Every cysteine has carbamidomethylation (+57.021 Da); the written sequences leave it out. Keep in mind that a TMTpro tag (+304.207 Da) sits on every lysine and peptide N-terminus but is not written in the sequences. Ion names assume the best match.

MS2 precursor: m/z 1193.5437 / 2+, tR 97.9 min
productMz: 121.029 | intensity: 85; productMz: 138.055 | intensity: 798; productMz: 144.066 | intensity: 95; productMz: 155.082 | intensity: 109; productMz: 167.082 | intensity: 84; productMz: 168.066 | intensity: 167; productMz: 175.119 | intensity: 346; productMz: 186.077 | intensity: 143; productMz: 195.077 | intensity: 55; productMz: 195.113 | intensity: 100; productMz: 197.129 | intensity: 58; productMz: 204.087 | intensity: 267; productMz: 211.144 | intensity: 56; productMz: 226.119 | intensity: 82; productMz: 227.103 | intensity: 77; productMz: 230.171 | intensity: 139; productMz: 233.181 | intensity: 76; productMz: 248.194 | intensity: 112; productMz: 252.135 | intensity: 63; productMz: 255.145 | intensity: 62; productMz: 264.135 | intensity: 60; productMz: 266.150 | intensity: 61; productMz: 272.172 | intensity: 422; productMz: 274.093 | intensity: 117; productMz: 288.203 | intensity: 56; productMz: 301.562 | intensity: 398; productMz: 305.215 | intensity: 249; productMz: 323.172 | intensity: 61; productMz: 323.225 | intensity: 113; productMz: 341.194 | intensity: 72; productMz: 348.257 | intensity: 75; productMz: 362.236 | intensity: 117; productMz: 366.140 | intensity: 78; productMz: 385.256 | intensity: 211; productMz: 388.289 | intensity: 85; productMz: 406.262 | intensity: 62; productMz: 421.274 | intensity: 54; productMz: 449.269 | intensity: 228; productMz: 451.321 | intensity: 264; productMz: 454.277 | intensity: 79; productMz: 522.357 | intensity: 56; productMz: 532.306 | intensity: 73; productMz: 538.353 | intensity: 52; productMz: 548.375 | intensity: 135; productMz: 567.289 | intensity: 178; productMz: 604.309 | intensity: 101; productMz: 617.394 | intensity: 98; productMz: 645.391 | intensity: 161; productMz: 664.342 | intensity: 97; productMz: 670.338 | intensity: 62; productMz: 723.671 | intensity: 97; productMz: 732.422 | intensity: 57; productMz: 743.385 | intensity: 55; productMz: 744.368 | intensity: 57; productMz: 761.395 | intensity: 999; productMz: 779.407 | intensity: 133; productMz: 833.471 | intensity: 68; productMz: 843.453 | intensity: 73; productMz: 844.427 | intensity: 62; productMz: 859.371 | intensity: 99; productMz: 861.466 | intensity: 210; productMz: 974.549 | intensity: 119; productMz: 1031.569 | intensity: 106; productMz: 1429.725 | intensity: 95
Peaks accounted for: 175.12 = y1+, 255.15 = y2-NH3+, 272.17 = y2+, 305.22 = tag ion, 341.19 = y3-H3PO4+, 362.24 = b1+, 421.27 = a2+, 449.27 = b2+, 567.29 = y5-H3PO4+, 617.39 = a4+, 645.39 = b4+, 664.34 = y6-H3PO4+, 732.42 = b5+, 761.40 = y7-H3PO4+, 833.47 = a6+, 843.45 = b6-H2O+, 859.37 = y7+, 861.47 = b6+, 974.55 = b7+, 1031.57 = b8+, 1429.73 = b11-H3PO4+
Top hit: GSPVSEIGWET[Phospho]PPPES[Phospho]PR
Match probability: 99%
Modifications: phosphorylation on T11 and phosphorylation on S16
Precursor mass error: +4.7 ppm
Intensity explained: 43%
Protein: Beta-1-syntrophin (Sntb1, Q99L88)
Residues: 203-220
Species: Mus musculus
Precursor neutral mass: 2385.073 Da
Stretches of unproven order: P3-V4, W9-T11, P12-S16

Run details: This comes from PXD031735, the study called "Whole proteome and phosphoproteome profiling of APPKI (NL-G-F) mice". This one is from Mus musculus. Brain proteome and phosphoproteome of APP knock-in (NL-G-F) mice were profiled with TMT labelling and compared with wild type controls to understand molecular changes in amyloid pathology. Recorded for this sample: material: brain. The proteins underwent trypsin digestion. Fragmentation by HCD; spectra measured on Q Exactive HF.